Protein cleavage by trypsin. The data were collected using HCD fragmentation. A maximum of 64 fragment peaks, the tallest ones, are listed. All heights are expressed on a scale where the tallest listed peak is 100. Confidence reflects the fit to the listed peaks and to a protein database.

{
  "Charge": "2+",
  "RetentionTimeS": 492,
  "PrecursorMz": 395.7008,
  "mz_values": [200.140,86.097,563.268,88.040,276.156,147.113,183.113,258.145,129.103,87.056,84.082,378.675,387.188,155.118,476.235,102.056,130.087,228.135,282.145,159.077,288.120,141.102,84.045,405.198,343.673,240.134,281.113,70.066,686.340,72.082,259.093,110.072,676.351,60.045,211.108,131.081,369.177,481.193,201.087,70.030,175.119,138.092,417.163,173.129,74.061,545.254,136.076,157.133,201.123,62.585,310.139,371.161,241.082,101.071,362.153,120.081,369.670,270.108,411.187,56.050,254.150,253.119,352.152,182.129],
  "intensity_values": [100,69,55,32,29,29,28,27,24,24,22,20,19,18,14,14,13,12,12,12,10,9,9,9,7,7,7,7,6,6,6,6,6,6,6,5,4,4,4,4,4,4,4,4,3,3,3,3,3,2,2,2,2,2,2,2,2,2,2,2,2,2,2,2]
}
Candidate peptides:
1. NLSAEEK (99%)
Mods: none
Elemental formula: C32H55N9O14
Calculated mass: 789.3868 Da
Precursor mass error: +0.3 ppm
Intensity explained: 75%
Cleavages seen: 6 of 6
Measured neutral mass: 789.387 Da
Order taken from the database: none
Assigned peaks: a2 (200.14), imm L/I (86.10), y5 (563.27), y2 (276.16), y1 (147.11), int(LS-H2O) (183.11), y2-H2O (258.15), y1-H2O (129.10), a1 (87.06), imm K-NH3 (84.08), p-NH3(2+) (387.19), y4 (476.24), imm E (102.06), y1-NH3 (130.09), b2 (228.14), int(SA) (159.08), int(SAE) (288.12), imm E-H2O (84.05), y3 (405.20), int(EE) (259.09), y6 (676.35), imm S (60.05), b2-NH3 (211.11), int(SA-CO) (131.08), b4-NH3 (369.18), int(AE) (201.09), int(SAEE) (417.16), int(LS-CO) (173.13), y5-H2O (545.25), int(LS) (201.12), int(EE-H2O) (241.08), int(SAE-H2O) (270.11)